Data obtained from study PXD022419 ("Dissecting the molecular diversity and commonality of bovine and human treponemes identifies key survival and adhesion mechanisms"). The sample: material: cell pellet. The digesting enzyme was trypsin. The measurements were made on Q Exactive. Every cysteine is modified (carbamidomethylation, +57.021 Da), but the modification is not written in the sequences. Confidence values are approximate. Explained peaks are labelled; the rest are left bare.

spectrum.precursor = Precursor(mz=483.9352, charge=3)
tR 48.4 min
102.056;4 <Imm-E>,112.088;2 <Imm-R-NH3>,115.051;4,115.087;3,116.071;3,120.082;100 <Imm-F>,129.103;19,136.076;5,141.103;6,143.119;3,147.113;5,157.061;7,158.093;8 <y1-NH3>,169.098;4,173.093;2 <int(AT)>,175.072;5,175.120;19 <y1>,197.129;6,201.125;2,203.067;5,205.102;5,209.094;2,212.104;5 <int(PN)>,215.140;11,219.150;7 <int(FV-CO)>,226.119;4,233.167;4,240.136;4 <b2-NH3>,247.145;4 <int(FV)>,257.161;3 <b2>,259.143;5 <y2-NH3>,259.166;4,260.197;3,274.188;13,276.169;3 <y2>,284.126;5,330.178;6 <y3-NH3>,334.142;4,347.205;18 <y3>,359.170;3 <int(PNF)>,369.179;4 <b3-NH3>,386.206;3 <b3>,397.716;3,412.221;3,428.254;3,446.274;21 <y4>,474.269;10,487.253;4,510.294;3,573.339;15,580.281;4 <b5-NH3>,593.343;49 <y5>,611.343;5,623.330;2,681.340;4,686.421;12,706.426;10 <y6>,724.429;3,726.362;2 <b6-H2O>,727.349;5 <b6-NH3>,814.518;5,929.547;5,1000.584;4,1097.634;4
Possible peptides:
  QKEPNFLFVATR | 0.99
Mods: none | Molecular formula: C67H104N18O18 | Calculated monoisotopic mass: 1448.7776 Da | Precursor error: +4.3 ppm | Protein match: Cyclic nucleotide-binding domain protein (FUT82_04460, A0A0B7GSZ0) | Protein positions: 96-107 | Observed mass: 1448.784 Da | Stretches of unproven order: Q1-K2, P4-F6